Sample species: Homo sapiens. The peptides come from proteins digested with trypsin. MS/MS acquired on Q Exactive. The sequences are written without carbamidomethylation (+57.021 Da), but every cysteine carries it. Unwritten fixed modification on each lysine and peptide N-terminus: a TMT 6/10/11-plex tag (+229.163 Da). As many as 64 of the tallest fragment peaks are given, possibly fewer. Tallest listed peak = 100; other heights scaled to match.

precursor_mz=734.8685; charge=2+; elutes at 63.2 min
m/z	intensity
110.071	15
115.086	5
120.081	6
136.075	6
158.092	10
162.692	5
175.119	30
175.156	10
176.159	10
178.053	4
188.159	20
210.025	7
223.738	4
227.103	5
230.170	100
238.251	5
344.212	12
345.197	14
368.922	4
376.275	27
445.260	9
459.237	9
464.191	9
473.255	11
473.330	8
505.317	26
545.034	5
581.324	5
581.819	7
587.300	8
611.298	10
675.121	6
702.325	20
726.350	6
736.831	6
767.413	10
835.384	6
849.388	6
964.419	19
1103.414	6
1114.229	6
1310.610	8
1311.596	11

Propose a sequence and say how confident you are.
- NENDFDEK 0.99

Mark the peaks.
ion	m/z
F immonium	120.081
whole tag	230.170
b1	344.212
y1	376.275
a2	445.260
b2	473.255
y2	505.317
b3	587.300
b4	702.325
p-NH3++	726.350
y4	767.413
b5	849.388
b6	964.419